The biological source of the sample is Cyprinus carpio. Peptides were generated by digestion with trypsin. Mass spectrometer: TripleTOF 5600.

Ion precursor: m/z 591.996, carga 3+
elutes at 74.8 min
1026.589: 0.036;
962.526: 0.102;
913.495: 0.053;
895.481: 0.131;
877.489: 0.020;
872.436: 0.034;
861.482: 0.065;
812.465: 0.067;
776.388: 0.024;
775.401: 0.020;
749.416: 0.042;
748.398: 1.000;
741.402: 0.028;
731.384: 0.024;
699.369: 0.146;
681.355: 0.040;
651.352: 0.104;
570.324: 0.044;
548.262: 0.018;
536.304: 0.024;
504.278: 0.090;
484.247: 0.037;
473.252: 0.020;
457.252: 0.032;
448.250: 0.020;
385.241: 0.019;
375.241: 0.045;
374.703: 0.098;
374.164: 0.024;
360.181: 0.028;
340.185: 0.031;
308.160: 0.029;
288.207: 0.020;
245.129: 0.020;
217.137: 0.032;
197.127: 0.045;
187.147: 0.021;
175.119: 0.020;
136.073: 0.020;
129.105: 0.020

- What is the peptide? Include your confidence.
  1) SKGSPLEITLPFELSR: secure

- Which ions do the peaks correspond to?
  - 175.119: y1
- 245.129: PF internal
- 340.185: PLE internal
- 360.181: b4
- 374.703: y6²⁺
- 375.241: y3
- 448.250: b9-H2O²⁺
- 457.252: b9²⁺
- 473.252: y8-NH3²⁺
- 504.278: y4
- 570.324: b6
- 651.352: y5
- 681.355: b7-H2O
- 699.369: b7
- 731.384: y6-NH3
- 748.398: y6
- 812.465: b8
- 861.482: y7
- 895.481: b9-H2O
- 913.495: b9
- 962.526: y8
- 1026.589: b10